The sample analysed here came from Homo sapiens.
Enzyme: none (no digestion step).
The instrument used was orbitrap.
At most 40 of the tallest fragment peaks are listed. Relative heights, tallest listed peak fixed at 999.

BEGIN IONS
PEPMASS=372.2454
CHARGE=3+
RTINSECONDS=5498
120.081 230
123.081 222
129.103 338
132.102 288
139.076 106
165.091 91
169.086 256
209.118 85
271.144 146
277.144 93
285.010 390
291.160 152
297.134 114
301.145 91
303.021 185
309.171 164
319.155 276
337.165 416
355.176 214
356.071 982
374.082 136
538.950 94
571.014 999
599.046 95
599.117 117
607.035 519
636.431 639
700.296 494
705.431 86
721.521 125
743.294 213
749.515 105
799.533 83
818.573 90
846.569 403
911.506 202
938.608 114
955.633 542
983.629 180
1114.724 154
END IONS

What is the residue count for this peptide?
9 amino acid residues.

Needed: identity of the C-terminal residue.
L/I, that is, leucine or isoleucine.

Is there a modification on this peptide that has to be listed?
No, none.

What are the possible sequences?
RPILRIPHL - 95%

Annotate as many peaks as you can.
132.102: y1+
636.431: b5+
749.515: b6+
846.569: b7+
983.629: b8+
721.521: a6+
818.573: a7+
955.633: a8+
1114.724: prec+